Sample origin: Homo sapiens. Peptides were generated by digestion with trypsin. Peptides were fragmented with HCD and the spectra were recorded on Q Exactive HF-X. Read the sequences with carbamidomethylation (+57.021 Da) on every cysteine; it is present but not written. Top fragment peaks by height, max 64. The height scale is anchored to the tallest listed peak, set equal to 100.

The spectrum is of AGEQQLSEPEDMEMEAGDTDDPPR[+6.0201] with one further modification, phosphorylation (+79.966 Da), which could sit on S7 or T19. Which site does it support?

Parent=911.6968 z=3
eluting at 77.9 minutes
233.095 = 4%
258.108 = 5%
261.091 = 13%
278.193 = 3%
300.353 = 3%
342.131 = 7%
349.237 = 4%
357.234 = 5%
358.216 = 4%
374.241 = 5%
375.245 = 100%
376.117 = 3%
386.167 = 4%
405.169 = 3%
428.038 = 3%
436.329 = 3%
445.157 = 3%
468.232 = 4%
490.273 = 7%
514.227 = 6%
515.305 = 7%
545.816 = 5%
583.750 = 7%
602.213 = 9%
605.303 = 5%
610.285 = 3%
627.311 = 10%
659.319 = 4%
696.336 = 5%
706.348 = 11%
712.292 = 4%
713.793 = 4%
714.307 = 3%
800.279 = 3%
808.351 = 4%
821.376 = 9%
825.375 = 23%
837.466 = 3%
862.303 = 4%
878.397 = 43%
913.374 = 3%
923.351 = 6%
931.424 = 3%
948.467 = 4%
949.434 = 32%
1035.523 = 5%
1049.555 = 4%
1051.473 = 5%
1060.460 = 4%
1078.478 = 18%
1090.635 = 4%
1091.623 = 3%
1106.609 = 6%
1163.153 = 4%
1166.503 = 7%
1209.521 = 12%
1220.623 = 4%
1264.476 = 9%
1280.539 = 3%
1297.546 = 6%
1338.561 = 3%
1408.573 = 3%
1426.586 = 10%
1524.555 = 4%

Result: site S7, AGEQQLS[+79.9663]EPEDMEMEAGDTDDPPR[+6.0201]. When tested against y8 at 878.397, y9 at 949.434 and y10 at 1078.478, the placement at S7 holds and the placement at T19 does not.

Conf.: very strong
Fragment annotation: y2 at 278.193, y3 at 375.245, y4 at 490.273, y5 at 605.303, y6 at 706.348, y7 at 821.376, y8 at 878.397, y9 at 949.434, y10 at 1078.478, y11 at 1209.521, y12 at 1338.561, b3 at 258.108, b4 at 386.167, b5 at 514.227, b6 at 627.311, b8 at 923.351, b11 at 1264.476, b13 at 1524.555, y3-H2O at 357.234, y3-NH3 at 358.216, y9-H2O at 931.424, y10-H2O at 1060.460, b6-NH3 at 610.285, b7-H3PO4 at 696.336, b8-H3PO4 at 825.375, b10-H3PO4 at 1051.473, b11-H3PO4 at 1166.503, b12-H3PO4 at 1297.546, b13-H3PO4 at 1426.586, internal ME-CO at 233.095, internal ME at 261.091, internal PED at 342.131, internal EDM at 376.117, internal PEDME at 602.213